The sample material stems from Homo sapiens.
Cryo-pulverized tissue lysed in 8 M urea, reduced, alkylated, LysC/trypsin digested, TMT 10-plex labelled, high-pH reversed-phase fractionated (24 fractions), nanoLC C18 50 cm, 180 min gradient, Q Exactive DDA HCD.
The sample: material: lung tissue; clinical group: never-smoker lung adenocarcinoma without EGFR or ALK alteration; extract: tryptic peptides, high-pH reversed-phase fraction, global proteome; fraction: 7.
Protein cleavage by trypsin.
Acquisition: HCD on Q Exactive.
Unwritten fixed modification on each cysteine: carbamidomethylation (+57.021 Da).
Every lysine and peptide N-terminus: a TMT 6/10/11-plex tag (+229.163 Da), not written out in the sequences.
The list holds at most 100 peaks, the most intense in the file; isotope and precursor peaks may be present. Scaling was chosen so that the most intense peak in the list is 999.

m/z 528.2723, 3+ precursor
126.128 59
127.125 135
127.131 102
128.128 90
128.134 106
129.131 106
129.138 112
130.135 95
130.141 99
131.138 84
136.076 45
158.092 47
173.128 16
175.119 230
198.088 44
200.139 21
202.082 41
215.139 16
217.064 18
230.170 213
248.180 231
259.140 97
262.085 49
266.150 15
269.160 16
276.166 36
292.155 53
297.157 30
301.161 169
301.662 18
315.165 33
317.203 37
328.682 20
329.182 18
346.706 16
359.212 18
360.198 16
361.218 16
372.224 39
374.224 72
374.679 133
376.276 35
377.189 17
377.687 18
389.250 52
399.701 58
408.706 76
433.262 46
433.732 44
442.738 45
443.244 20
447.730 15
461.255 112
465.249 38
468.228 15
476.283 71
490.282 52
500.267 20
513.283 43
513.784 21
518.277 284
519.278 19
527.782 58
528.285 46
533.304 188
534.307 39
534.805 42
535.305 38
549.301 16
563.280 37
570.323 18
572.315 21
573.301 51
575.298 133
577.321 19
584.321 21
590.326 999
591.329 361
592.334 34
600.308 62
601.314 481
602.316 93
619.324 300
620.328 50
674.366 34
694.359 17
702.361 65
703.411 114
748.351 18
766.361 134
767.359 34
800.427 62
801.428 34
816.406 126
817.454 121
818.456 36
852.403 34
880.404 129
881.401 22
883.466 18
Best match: SGSGTM(ox)NLGGSLTR
Est. probability: 99%
Alternative assignments: nothing close
Modified residues: oxidation on M6 | Chemical formula: C60[13C]4H112N19[15N]O24S | Precursor error: -2.1 ppm | Share of listed intensity explained: 76% | Cleavages seen: 13 of 13 | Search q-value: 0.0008 | Source protein: F-actin-capping protein subunit beta (CAPZB, P47756) | Residues: 182-195 | Measured neutral mass: 1581.795 Da | Residues the ladder does not order: none
Assigned peaks: y1 (175.119) | y2 (276.166) | y3 (389.250) | y4 (476.283) | y5 (533.304) | y6 (590.326) | y7 (703.411) | y8 (817.454) | b1 (317.203) | b2 (374.224) | b3 (461.255) | b4 (518.277) | b5 (619.324) | b6 (766.361) | b7 (880.404) | y1-NH3 (158.092) | y2-NH3 (259.140) | y3-NH3 (372.224) | y6-H2O (572.315) | y6-NH3 (573.301) | y8-NH3 (800.427) | b4-H2O (500.267) | b5-H2O (601.314) | b6-CH4SO (702.361) | b6-H2O (748.351) | b7-CH4SO (816.406) | a3 (433.262) | a4 (490.282) | a5 (591.329) | a7 (852.403) | int GSG (202.082) | int LT (215.139) | int M(ox)N (262.085) | int LGGS (315.165) | whole tag (230.170) | reporter ion (126.128) | reporter ion (127.125) | reporter ion (127.131) | reporter ion (128.128) | reporter ion (128.134) | reporter ion (129.131) | reporter ion (129.138) | reporter ion (130.135) | reporter ion (130.141) | reporter ion (131.138) | b4 M+1 (519.278) | y5 M+1 (534.307) | a5 M+1 (592.334) | b5-H2O M+1 (602.316) | b5 M+1 (620.328) | b6 M+1 (767.359) | y8-NH3 M+1 (801.428) | y8 M+1 (818.456) | b7 M+1 (881.401)